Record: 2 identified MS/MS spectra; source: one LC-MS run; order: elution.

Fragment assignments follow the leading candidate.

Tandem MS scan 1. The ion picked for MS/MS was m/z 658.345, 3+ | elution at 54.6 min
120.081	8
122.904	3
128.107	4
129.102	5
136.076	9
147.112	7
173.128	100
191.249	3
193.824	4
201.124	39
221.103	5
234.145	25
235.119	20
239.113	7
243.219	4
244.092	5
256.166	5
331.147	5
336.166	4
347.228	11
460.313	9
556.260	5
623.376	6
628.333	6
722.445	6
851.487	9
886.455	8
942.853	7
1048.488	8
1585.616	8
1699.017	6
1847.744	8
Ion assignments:
| m/z | ion |
|---|---|
| 147.112 | y1 +K |
| 234.145 | y2 +S |
| 347.228 | y3 +L |
| 460.313 | y4 +I |
| 623.376 | y5 +Y |
| 722.445 | y6 +V |
| 851.487 | y7 +E |
| 886.455 | y15²⁺ |
| 201.124 | b2 +SI |
| 129.102 | y1-H2O |
| 173.128 | a2 |
| 221.103 | int(HT-H2O) |
| 235.119 | int(PH) |
| 239.113 | int(HT) |
| 336.166 | int(TPH) |
| 120.081 | imm(F) |
| 136.076 | imm(Y) |
Sequence: SITPHTHFEAEVYILSK at M+1
Probability: 99%

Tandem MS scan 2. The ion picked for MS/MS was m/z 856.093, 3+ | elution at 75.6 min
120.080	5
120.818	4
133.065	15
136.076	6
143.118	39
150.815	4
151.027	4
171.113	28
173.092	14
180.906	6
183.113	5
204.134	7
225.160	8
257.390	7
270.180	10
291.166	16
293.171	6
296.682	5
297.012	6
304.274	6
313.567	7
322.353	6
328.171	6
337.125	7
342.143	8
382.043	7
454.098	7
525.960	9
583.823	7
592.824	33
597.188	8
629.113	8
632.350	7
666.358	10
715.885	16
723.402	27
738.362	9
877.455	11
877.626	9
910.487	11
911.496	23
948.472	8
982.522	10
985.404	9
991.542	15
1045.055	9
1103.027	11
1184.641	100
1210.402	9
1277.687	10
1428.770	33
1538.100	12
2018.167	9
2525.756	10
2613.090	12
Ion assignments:
| m/z | ion |
|---|---|
| 204.134 | y2 +GK |
| 291.166 | y3 +S |
| 723.402 | y7 |
| 1184.641 | y12 |
| 592.824 | y12²⁺ |
| 666.358 | y13²⁺ +F |
| 1428.770 | y14 +P |
| 171.113 | b2 +GL |
| 270.180 | b3 +V |
| 583.823 | y12-H2O²⁺ |
| 143.118 | a2 |
| 120.080 | imm(F) |
| 136.076 | imm(Y) |
Sequence: GLVGSTDYTENPFPGGHIGIYVSGK at M+1
Probability: 90%

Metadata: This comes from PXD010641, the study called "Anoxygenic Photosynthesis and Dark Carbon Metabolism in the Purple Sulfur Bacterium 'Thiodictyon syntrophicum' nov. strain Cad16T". Derived from Candidatus Thiodictyon syntrophicum str. Cad16. Recorded for this sample: strain: Cad16T; genome: GCA_002813775.1; material: cells from in situ dialysis bag culture; medium: autotrophic Pfennig's medium II; setting: Lake Cadagno chemocline, in situ. Protein cleavage by trypsin. Which instrument and fragmentation? Q Exactive and HCD.